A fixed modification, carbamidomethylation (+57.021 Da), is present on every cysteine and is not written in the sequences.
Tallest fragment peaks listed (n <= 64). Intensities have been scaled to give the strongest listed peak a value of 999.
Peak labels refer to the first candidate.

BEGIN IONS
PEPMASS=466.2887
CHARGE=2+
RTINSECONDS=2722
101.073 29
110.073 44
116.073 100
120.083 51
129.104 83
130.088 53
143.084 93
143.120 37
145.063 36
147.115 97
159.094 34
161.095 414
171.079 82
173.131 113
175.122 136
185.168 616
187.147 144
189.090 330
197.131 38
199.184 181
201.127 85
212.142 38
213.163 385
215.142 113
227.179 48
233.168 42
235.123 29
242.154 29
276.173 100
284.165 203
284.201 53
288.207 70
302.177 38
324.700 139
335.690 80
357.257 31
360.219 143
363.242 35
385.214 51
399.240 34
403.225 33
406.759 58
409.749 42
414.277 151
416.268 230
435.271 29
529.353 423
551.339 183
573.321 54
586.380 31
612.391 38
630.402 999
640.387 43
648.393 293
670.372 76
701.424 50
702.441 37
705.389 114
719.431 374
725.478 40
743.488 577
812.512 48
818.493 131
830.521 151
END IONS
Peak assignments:
- y1 +R, 175.122
- y2 +L, 288.207
- y3 +Q, 416.268
- y4 +I, 529.353
- y5 +T, 630.402
- y6 +L, 743.488
- y7 +S, 830.521
- b2 +TS, 189.090
- b3 +L, 302.177
- b4 +T, 403.225
- y3-NH3, 399.240
- y5-H2O, 612.391
- y6-H2O, 725.478
- y6-H2O++, 363.242
- y7-H2O, 812.512
- y7-H2O++, 406.759
- b2-H2O, 171.079
- b3-H2O, 284.165
- b4-H2O, 385.214
- a2, 161.095
- int(SL-CO), 173.131
- int(LT-CO), 187.147
- int(LT-H2O), 197.131
- int(SL), 201.127
- int(LT), 215.142
- int(IQ), 242.154
- immonium Q, 101.073
Shortlist: {"TSLTIQLR": "99%"}
Molecular formula: C40H74N12O13
Calculated monoisotopic mass: 930.5498 Da
Precursor error: +14.0 ppm
Share of listed intensity explained: 52%
Order not shown by the fragments: none

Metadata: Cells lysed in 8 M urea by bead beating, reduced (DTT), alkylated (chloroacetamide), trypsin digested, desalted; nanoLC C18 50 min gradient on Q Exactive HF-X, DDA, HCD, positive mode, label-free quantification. Experimental condition: material: bacterial cells; medium: meat simulation medium; time: exponential growth phase. Proteins were cut into peptides with trypsin. Spectra were acquired by HCD fragmentation; the instrument was Q Exactive HF-X.